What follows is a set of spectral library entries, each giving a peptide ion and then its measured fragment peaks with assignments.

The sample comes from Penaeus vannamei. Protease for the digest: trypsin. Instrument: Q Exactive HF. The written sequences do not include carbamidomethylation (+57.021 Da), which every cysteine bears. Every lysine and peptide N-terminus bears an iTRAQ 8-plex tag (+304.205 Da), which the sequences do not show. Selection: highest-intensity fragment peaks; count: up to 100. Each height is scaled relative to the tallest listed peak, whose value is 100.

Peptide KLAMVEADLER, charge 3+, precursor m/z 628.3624
    picco 1146.590: 20.6 "y10"
    picco 1033.498: 24.7 "y9"
    picco 998.582: 31.6
    picco 962.465: 21.0 "y8"
    picco 870.998: 55.6
    picco 870.502: 15.1
    picco 869.507: 15.1
    picco 862.488: 22.0
    picco 861.987: 17.4
    picco 852.479: 22.5
    picco 834.486: 9.7
    picco 833.453: 16.2
    picco 832.451: 10.1
    picco 831.427: 13.3 "y7"
    picco 790.446: 29.7
    picco 789.944: 22.5
    picco 739.393: 35.5
    picco 733.927: 29.0 "b8^2"
    picco 732.366: 10.0 "y6"
    picco 711.406: 8.3
    picco 675.398: 8.2
    picco 632.806: 19.9
    picco 603.315: 14.3 "y5"
    picco 595.409: 11.4
    picco 577.338: 13.4
    picco 576.859: 9.2
    picco 576.327: 44.7
    picco 564.403: 8.8
    picco 548.372: 15.4
    picco 532.344: 8.0
    picco 526.838: 22.2 "b4^2"
    picco 475.593: 9.6
    picco 475.315: 7.9
    picco 473.299: 8.1
    picco 461.313: 57.6 "b3^2"
    picco 460.818: 8.0
    picco 451.315: 72.8
    picco 447.319: 8.5
    picco 434.251: 17.2
    picco 425.796: 34.9 "b2^2"
    picco 418.296: 31.9
    picco 417.244: 43.4 "y3"
    picco 411.802: 13.6
    picco 404.276: 22.7
    picco 388.284: 10.8
    picco 376.244: 8.1
    picco 369.255: 66.2 "b1^2"
    picco 368.757: 10.0
    picco 362.233: 11.5
    picco 323.219: 21.8
    picco 321.202: 24.2
    picco 305.208: 52.0
    picco 259.093: 100.0
    picco 257.093: 18.2
    picco 253.080: 41.6
    picco 249.135: 7.9
    picco 233.132: 13.9
    picco 229.120: 10.1
    picco 223.202: 11.4
    picco 221.195: 26.8
    picco 219.193: 46.4
    picco 219.136: 12.5
    picco 215.140: 8.1
    picco 215.121: 9.8
    picco 213.099: 10.4
    picco 211.145: 12.1
    picco 205.191: 12.8
    picco 203.184: 28.0
    picco 201.182: 50.5
    picco 201.124: 10.2
    picco 188.110: 32.8
    picco 183.149: 16.8
    picco 175.119: 79.3 "y1"
    picco 170.061: 10.0
    picco 163.112: 30.4
    picco 163.098: 9.7
    picco 161.111: 15.1
    picco 160.087: 20.3
    picco 159.105: 13.7
    picco 159.092: 31.5
    picco 158.094: 10.9 "y1-NH3"
    picco 158.081: 12.6
    picco 157.097: 16.5
    picco 156.076: 15.6
    picco 155.082: 11.5
    picco 153.107: 18.3
    picco 149.116: 8.7
    picco 147.110: 23.2
    picco 145.100: 34.4
    picco 143.100: 28.9
    picco 141.093: 27.8
    picco 139.087: 9.3
    picco 136.076: 47.5
    picco 133.043: 9.6
    picco 130.065: 28.0
    picco 129.103: 13.3
    picco 110.072: 51.0
    picco 104.054: 8.6 "imm. M"
    picco 102.056: 15.4 "imm. E"
    picco 101.072: 9.7
Match confidence: confident, 99%